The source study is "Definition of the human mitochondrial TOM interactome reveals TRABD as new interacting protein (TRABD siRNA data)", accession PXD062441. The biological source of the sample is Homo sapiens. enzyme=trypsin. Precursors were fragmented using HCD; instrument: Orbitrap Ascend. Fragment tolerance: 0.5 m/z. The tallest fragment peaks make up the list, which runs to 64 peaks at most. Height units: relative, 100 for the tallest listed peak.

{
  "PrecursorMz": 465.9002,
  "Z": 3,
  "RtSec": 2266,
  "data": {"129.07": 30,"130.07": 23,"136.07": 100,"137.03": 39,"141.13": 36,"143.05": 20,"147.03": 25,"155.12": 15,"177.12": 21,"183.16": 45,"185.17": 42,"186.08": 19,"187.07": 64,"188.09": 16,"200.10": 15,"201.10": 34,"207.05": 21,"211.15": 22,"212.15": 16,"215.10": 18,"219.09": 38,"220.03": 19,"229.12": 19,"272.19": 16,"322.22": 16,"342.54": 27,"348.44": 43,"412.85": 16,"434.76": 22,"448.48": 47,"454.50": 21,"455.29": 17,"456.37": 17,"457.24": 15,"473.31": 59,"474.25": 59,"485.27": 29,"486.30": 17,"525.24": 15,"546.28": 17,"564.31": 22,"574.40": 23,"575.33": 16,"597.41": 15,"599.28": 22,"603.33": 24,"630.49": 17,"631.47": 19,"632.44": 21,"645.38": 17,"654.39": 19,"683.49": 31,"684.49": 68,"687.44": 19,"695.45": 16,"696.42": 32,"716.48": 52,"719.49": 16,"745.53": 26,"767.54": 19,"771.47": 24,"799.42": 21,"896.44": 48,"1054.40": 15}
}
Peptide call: VEISAPSNFEHR(+10) (98%)
Monoisotopic mass: 1394.6818 Da
Mass error: -2.2 ppm
Backbone bonds with an ion: 8 of 11
Protein match: Serine/threonine-protein kinase PAK 4 (PAK4, O96013)
Position in protein: 9-20
Measured neutral mass: 1394.679 Da
Residues whose order the peaks leave open: V1-E2, S4-A5, N8-F9
What each peak is: 185.17: y_1; 201.10: a_2; 211.15: b_2-H2O; 229.12: b_2; 322.22: y_2; 473.31: b_9(2+); 597.41: b_6; 684.49: b_7; 695.45: y_5-NH3; 799.42: y_6; 896.44: y_7; 1054.40: y_9